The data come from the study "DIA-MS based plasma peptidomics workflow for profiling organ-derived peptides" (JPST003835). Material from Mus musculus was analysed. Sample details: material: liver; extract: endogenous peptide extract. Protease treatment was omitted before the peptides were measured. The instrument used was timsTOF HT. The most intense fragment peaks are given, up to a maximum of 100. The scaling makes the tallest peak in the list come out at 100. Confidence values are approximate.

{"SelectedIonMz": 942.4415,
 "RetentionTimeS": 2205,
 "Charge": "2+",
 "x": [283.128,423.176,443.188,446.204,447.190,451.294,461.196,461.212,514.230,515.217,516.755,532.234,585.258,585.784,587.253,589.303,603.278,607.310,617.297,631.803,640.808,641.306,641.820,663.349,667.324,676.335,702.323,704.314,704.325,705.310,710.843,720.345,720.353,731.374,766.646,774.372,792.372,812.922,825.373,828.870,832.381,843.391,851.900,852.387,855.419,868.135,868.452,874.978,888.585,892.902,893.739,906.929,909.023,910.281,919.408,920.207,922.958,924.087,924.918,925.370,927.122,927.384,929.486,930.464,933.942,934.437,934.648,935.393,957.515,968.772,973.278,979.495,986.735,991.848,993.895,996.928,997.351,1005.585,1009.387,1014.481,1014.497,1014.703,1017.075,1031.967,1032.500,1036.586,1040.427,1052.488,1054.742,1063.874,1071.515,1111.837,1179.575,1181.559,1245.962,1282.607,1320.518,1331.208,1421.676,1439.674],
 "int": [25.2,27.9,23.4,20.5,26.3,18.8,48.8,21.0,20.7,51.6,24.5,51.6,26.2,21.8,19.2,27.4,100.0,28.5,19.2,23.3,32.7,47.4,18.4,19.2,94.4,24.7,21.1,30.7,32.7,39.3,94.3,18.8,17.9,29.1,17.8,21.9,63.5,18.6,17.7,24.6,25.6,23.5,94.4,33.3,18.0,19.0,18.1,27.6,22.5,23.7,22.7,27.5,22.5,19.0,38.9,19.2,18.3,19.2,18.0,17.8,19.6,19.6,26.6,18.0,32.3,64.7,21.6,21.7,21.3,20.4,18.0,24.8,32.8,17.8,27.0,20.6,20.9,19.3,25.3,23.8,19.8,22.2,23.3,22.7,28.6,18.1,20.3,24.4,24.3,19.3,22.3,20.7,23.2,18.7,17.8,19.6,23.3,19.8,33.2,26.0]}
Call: TGSSGAAATQSLFTASYTY
Assignment confidence: 99%
Precursor error: +5.3 ppm
Intensity explained: 23%
Bonds covered: 9 of 18
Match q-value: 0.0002
Protein match: Fructose-bisphosphate aldolase B (Aldob, Q91Y97)
Protein positions: 346-364
Fragment annotation:
603.278,b8
515.217,y4-H2O
532.234,b7
461.196,b6
705.310,y6
919.408,b11
852.387,y7
1421.676,b16-NH3
704.325,b9
1032.500,b12
585.258,b8-H2O
832.381,b10
283.128,y2
1052.488,y9
1014.481,b12-H2O
443.188,b6-H2O
1179.575,b13
514.230,b7-H2O